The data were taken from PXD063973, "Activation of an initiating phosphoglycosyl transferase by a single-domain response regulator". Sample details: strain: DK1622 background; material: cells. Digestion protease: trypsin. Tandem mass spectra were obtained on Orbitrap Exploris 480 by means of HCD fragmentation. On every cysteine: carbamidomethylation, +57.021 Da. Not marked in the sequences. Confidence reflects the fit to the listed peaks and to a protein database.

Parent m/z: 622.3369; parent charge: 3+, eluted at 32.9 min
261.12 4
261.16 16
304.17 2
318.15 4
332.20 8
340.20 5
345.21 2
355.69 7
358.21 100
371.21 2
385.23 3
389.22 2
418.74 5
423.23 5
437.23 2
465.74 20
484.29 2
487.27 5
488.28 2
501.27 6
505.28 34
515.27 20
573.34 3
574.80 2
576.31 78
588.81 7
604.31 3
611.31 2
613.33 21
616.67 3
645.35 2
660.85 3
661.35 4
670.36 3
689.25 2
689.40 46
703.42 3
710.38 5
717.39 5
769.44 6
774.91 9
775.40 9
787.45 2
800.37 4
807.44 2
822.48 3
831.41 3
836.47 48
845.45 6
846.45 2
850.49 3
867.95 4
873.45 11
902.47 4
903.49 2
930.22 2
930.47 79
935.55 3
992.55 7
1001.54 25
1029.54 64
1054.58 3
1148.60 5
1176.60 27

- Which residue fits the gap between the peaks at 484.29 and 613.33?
  The spacing comes out at 129.04. That corresponds to glutamate (E), residue mass 129.04.

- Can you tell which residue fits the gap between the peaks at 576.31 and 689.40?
  The observed gap, 113.09, agrees with the residue mass of leucine or isoleucine (L/I), 113.08.

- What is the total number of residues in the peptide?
  17 residues in total.

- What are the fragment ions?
  261.16: y3
358.21: y4
505.28: y5
576.31: y6
689.40: y7
345.21: y7²⁺
836.47: y8
418.74: y8²⁺
992.55: y10
371.21: b3
484.29: b4
613.33: b5
710.38: b6
355.69: b6²⁺
873.45: b7
437.23: b7²⁺
930.47: b8
465.74: b8²⁺
1029.54: b9
515.27: b9²⁺
1176.60: b10
588.81: b10²⁺
645.35: b11²⁺
340.20: y4-H2O
845.45: a7
902.47: a8
1001.54: a9
1148.60: a10
261.12: int PY
304.17: int GVF
318.15: int PYG
332.20: int FLA

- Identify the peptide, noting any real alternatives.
  VDRIEPYGVFLAFPGGK
Est. probability: 99%

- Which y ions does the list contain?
  y3, y4, y5, y6, y7, y8 and y10.

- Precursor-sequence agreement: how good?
  Calc. m/z 622.3367, error +0.3 ppm.

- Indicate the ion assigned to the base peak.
  At m/z 358.21: y4, corresponding to the last 4 residues (PGGK), charge 1+.